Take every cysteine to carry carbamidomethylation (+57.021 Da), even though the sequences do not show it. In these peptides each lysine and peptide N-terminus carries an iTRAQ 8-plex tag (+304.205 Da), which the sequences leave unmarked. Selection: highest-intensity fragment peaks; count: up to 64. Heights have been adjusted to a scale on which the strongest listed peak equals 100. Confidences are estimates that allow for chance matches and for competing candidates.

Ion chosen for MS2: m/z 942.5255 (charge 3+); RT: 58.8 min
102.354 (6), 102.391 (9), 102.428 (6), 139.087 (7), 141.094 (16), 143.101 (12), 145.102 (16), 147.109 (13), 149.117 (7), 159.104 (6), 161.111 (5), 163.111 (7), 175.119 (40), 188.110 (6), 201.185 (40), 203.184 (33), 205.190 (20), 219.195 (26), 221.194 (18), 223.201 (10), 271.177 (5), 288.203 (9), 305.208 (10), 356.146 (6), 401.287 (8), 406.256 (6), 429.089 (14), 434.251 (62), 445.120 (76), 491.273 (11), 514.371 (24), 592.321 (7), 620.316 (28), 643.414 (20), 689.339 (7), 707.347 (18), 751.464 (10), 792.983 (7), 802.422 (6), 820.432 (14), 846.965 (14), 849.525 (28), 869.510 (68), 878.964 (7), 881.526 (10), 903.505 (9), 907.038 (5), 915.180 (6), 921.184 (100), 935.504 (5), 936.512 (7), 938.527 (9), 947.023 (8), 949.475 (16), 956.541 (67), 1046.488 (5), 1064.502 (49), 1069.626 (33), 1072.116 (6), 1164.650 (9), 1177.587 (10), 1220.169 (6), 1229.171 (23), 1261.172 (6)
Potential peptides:
1) EGESLEDLM[Oxidation]KLSPEELLLR	probable, 90%
Modifications: oxidation on M9
Formula: C109[13C]14H209N29[15N]2O41S
Calculated monoisotopic mass: 2824.5353 Da
Error: +6.8 ppm
Explained intensity: 62%
Observed mass: 2824.555 Da
Residues whose order the peaks leave open: P13-E14
Marked peaks:
102.354 6 ?
102.391 9 ?
102.428 6 ?
139.087 7 ?
141.094 16 ?
143.101 12 ?
145.102 16 ?
147.109 13 ?
149.117 7 ?
159.104 6 ?
161.111 5 ?
163.111 7 ?
175.119 40 y1
188.110 6 ?
201.185 40 ?
203.184 33 ?
205.190 20 ?
219.195 26 ?
221.194 18 ?
223.201 10 ?
271.177 5 y2-NH3
288.203 9 y2
305.208 10 intact tag
356.146 6 int(PEE)
401.287 8 y3
406.256 6 a1
429.089 14 ?
434.251 62 b1
445.120 76 ?
491.273 11 b2
514.371 24 y4
592.321 7 a3
620.316 28 b3
643.414 20 y5
689.339 7 b4-H2O
707.347 18 b4
751.464 10 y10++
792.983 7 ?
802.422 6 b5-H2O
820.432 14 b5
846.965 14 ?
849.525 28 y12-CH4SO++
869.510 68 y7
878.964 7 b10++
881.526 10 y12++
903.505 9 ?
907.038 5 ?
915.180 6 ?
921.184 100 p-CH4SO+++
935.504 5 b11++
936.512 7 p-H2O+++
938.527 9 y8-H2O
947.023 8 ?
949.475 16 b6
956.541 67 y8
1046.488 5 b7-H2O
1064.502 49 b7
1069.626 33 y9
1072.116 6 ?
1164.650 9 ?
1177.587 10 b8
1220.169 6 ?
1229.171 23 ?
1261.172 6 b17-NH3++

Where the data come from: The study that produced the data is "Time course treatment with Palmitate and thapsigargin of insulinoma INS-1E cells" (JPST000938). Sampled organism(s): Rattus rattus. The sample: material: INS-1E insulinoma cells; strain: INS-1E. The protease used was trypsin. Instrument and fragmentation method: LTQ Orbitrap Velos, HCD.